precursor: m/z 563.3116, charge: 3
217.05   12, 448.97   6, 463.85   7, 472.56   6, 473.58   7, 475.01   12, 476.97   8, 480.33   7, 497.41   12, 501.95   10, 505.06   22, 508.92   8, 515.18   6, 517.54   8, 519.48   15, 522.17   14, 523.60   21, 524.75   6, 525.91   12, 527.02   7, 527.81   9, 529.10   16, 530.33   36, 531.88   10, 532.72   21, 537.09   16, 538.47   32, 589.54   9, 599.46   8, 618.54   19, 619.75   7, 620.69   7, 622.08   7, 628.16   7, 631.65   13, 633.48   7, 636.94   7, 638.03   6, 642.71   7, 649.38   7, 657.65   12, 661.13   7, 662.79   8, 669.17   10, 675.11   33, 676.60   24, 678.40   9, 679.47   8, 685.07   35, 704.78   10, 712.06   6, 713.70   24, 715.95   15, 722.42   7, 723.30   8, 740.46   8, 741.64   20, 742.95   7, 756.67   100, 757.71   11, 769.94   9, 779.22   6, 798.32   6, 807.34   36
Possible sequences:
1. MIQNEKKHLILYTG (high)
Formula: C76H126N20O21S; Precursor error: +0.2 ppm; Explained intensity: 30%; Backbone bonds with an ion: 7 of 13; Taxon: Schizosaccharomyces pombe; Observed mass: 1686.913 Da
Matched peaks: a2 at 217.05 | y9++ at 537.09 | b13+++ at 538.47 | b10++ at 618.54 | b11++ at 675.11 | y12++ at 722.42 | b12++ at 756.67 | y13++ at 779.22 | b13++ at 807.34

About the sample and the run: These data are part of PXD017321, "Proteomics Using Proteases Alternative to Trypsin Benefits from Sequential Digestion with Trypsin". Organism of origin: Schizosaccharomyces pombe OY26. Cells lysed in RIPA with protease inhibitors, short in-gel run on 4-12% Bis-Tris gel, reduction/alkylation, in-gel digestion (AspN or GluC, 16 h), C18 StageTip desalting; nanoLC C18 110 min gradient, Orbitrap Elite, top-20 CID in ion trap. Experimental condition: strain: oy26; material: whole cell lysate; extract: in-gel digest with AspN. The digest was prepared with Asp-N. Which instrument and fragmentation? LTQ Orbitrap Elite and CID. Fragment m/z values are accurate only to about 0.5.